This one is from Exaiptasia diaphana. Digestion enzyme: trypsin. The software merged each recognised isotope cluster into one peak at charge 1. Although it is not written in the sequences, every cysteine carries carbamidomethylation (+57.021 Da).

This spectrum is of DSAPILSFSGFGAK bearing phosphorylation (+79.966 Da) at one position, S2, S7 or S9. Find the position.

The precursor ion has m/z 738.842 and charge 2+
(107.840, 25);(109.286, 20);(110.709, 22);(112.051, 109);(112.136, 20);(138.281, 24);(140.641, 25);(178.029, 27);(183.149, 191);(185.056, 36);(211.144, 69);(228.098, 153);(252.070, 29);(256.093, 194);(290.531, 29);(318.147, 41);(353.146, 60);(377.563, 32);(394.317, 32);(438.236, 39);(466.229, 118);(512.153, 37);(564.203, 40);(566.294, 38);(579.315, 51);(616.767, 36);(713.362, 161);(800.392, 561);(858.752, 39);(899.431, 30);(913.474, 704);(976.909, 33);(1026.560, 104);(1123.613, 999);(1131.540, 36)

y(8) at 800.392, y(9) at 913.474 and y(11) at 1123.613 will fit S2 but will not fit S7. Take y(8) at 800.392, y(9) at 913.474 and y(11) at 1123.613: this evidence fits S2 and not S9. The peptide is DS[Phospho]APILSFSGFGAK, with the modification on S2.

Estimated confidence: confident
Matched peaks:
PI-CO internal 183.15
b(2)-H3PO4 185.06
PI internal 211.14
b(3)-H3PO4 256.09
b(4)-H3PO4 353.15
b(5)-H3PO4 466.23
b(5) 564.20
y(6) 566.29
b(6)-H3PO4 579.32
y(7) 713.36
y(8) 800.39
y(9) 913.47
y(10) 1026.56
y(11) 1123.61